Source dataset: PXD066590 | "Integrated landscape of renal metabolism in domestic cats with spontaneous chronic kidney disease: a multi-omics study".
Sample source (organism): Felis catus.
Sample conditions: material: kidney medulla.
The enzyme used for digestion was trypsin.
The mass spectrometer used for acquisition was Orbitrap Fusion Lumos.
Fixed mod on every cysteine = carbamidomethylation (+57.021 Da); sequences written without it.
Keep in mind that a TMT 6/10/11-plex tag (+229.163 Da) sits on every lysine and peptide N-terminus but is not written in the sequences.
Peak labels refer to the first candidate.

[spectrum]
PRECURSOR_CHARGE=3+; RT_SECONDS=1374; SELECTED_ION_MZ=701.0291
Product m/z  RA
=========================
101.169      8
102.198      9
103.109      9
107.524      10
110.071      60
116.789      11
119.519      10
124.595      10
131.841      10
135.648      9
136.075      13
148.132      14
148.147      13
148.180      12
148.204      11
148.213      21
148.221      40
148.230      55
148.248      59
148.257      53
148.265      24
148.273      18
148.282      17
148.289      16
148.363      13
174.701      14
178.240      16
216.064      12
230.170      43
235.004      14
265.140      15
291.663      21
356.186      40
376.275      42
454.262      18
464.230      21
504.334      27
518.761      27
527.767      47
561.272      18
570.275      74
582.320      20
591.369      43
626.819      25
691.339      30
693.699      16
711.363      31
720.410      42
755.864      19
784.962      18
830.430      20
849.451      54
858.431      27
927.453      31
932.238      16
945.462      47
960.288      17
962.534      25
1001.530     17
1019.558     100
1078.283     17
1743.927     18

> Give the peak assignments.
376.275,y1
504.334,y2
591.369,y3
720.410,y4
849.451,y5
962.534,y6
1019.558,y7
454.262,b2
582.320,b3
291.663,b3²⁺
711.363,b4
356.186,b4²⁺
858.431,b5
945.462,b6
570.275,b8²⁺
626.819,b9²⁺
691.339,b10²⁺
755.864,b11²⁺
927.453,b6-H2O
464.230,b6-H2O²⁺
561.272,b8-H2O²⁺
830.430,a5
110.071,immonium H
230.170,tag ion

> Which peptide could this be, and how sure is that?
SHQEFSHGLEESQK
Assignment confidence: 99%
Competing matches: none found

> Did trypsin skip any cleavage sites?
Zero.